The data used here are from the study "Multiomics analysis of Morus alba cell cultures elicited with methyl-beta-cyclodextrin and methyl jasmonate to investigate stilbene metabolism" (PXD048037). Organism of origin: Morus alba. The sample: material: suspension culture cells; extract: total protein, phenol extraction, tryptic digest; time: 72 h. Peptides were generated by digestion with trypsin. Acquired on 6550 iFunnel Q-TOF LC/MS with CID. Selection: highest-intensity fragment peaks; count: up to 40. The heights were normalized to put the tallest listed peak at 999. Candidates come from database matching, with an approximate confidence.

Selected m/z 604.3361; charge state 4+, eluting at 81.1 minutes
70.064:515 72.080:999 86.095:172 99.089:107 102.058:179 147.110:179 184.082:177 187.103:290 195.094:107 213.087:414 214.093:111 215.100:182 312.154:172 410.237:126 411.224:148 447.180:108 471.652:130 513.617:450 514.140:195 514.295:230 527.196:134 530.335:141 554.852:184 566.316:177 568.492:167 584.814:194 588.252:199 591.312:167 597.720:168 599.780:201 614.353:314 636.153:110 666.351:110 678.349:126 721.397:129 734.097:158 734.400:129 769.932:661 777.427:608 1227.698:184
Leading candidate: DVGVHGLVVPDVPLEETEILRK (0.90)
Modifications: none | Formula: C108H180N28O34 | Calculated mass: 2413.3217 Da | Bonds covered: 7 of 21 | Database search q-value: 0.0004 | Source protein: Indole-3-glycerol phosphate lyase (L484_012558, W9QCL1) | Location: 193-214 | Measured neutral mass: 2413.315 Da | Residues the ladder does not order: D1-V2, G3-L7, D11-V12, P13-R21
Marked peaks: 70.064 is imm P | 72.080 is imm V | 86.095 is imm L/I | 147.110 is y1 | 213.087 is PD internal | 215.100 is b2 | 312.154 is VPD internal | 411.224 is VVPD internal | 513.617 is y13(3+) | 614.353 is y10(2+) | 678.349 is b7 | 721.397 is y12(2+) | 734.097 is y20(3+) | 769.932 is y13(2+) | 777.427 is b8 | 1227.698 is y10